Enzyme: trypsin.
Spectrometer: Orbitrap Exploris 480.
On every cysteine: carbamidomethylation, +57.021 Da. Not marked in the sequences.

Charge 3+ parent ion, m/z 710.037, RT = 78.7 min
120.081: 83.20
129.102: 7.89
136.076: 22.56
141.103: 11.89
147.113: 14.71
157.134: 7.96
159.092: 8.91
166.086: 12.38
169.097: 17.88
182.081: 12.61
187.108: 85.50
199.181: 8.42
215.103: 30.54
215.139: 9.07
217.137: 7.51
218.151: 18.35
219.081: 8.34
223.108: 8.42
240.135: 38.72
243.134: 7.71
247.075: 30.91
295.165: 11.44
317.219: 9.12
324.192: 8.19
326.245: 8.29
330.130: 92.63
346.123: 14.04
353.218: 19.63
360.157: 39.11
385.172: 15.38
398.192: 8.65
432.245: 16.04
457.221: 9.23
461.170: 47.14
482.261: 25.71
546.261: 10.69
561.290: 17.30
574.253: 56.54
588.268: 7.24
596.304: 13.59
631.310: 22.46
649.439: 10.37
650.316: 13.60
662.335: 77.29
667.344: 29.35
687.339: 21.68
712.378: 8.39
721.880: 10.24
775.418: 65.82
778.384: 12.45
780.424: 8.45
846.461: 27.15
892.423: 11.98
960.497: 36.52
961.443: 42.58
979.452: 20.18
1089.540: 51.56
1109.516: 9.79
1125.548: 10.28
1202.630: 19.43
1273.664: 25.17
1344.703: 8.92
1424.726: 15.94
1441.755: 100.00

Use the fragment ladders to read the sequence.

With m/z 710.037 and charge 3+, the precursor has a neutral mass of 2127.089 Da.

Start at 19.018 (water plus a proton) and follow the y series from the C-terminus:
y1 147.113: +128.095 = K
y2 218.151: +71.038 = A
y3 317.219: +99.068 = V
y4 432.245: +115.026 = D
y5 561.290: +129.045 = E
y6 662.335: +101.045 = T
y7 775.418: +113.083 = L/I
y8 846.461: +71.043 = A
y9 960.497: +114.036 = N
y10 1089.540: +129.043 = E
y11 1202.630: +113.090 = L/I
y12 1273.664: +71.034 = A
y13 1344.703: +71.039 = A
y14 1441.755: +97.052 = P
Delta (MH+ - last y): 686.34 = an unassigned stretch

Stepping through the b ions from the N-terminus, beginning from a proton (1.007):
b2 215.103: +214.096 = possibly D + V
b3 330.130: +115.027 = D
b4 461.170: +131.040 = M
b5 574.253: +113.083 = L/I
b6 687.339: +113.086 = L/I

That gives (214.096 Da)DMLLPAALENALTEDVAK; these steps do not settle the rest. I and L are not distinguished.

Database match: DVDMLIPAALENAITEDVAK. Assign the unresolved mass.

214.096 Da is DV, whose residues add up to 214.095.
Total: 2127.077 Da calculated, 2127.089 Da from the precursor.

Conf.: 90%
Marked peaks: 129.10 -> y1-H2O, 141.10 -> internal-PA-CO, 147.11 -> y1, 169.10 -> internal-PA, 187.11 -> a2, 215.10 -> b2, 215.14 -> internal-IT, 218.15 -> y2, 219.08 -> internal-DM-CO, 240.14 -> internal-PAA, 243.13 -> internal-LE, 247.08 -> internal-DM, 317.22 -> y3, 330.13 -> b3, 346.12 -> internal-TED, 353.22 -> internal-IPAA, 360.16 -> internal-DML, 432.25 -> y4, 461.17 -> b4, 482.26 -> internal-PAALE, 546.26 -> a5, 561.29 -> y5, 574.25 -> b5, 596.30 -> internal-PAALEN, 662.34 -> y6, 687.34 -> b6, 712.38 -> y14-H2O^2, 775.42 -> y7, 846.46 -> y8, 960.50 -> y9, 1089.54 -> y10, 1202.63 -> y11, 1273.66 -> y12, 1344.70 -> y13, 1424.73 -> y14-NH3, 1441.76 -> y14